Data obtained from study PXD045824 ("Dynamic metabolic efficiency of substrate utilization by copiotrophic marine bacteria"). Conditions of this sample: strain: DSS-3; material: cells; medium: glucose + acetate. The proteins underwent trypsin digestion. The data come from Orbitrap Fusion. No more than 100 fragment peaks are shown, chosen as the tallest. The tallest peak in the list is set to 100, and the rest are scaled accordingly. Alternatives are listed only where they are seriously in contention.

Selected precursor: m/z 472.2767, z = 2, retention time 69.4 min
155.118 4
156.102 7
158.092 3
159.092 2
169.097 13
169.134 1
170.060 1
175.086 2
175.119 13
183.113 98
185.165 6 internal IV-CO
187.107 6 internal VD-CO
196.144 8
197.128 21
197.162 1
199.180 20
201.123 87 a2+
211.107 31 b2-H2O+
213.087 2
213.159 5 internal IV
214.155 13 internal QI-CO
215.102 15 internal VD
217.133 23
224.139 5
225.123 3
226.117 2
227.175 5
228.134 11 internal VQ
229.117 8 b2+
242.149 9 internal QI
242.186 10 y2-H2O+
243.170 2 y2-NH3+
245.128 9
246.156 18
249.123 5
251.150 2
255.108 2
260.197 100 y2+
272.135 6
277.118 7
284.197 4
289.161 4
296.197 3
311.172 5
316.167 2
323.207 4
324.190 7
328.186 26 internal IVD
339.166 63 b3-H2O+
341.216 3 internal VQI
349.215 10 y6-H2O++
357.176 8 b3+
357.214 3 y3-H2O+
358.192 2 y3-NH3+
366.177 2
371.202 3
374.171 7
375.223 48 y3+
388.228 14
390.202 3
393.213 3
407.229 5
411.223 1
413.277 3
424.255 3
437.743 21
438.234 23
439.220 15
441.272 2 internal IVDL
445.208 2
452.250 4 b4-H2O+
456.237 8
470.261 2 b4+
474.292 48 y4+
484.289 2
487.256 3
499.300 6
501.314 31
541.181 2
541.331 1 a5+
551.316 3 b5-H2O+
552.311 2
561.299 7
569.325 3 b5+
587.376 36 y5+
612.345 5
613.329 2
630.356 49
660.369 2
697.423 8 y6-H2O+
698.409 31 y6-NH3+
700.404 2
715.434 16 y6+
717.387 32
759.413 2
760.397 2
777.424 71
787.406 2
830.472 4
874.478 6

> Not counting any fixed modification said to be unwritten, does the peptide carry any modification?
None.

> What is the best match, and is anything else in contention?
EVQIVDLK (99%)
Further peaks fit a co-eluting peptide: APFELVNR, charge 2, m/z 473.26; its peaks: 169.097 b2+, 175.119 y1+, 289.161 y2+, 316.167 b3+, 388.228 y3+, 445.208 b4+, 501.314 y4+, 630.356 y5+, 777.424 y6+, 874.478 y7+